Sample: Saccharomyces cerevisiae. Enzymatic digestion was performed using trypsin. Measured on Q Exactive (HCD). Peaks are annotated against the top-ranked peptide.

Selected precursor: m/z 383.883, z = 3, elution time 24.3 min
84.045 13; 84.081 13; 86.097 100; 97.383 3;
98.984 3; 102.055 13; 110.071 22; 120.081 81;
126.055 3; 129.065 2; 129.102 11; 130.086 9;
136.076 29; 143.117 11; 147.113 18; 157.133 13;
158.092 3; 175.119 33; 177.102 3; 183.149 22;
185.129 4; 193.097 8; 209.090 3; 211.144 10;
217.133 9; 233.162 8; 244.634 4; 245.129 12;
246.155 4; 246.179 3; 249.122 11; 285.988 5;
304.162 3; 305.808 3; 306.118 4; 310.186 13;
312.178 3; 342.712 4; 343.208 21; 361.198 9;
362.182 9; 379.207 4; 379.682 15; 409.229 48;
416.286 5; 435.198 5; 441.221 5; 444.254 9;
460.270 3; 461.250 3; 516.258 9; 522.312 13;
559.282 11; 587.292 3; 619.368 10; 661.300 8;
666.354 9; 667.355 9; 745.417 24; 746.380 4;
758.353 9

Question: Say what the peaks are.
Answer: 175.119 y1 +R, 246.155 y2 +A, 343.208 y3 +P, 444.254 y4 +T, 559.282 y5 +D, 379.207 b3 +QLH, 158.092 y1-NH3, 361.198 b3-H2O, 362.182 b3-NH3, 460.270 b4-H2O, 461.250 b4-NH3, 84.045 Q-NH3 immonium, 86.097 L/I immonium, 110.071 H immonium

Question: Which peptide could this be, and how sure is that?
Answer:
1. QLHVIDTPAR | 99%

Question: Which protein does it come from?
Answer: Serine/threonine-protein kinase PKH3 (PKH3, Q03306), residues 335 to 344.

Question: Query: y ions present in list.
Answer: y1, y2, y3, y4 and y5.

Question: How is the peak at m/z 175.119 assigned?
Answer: At m/z 175.119: y1, corresponding to the last residue (R), charge 1+.

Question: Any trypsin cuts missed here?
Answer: None were missed.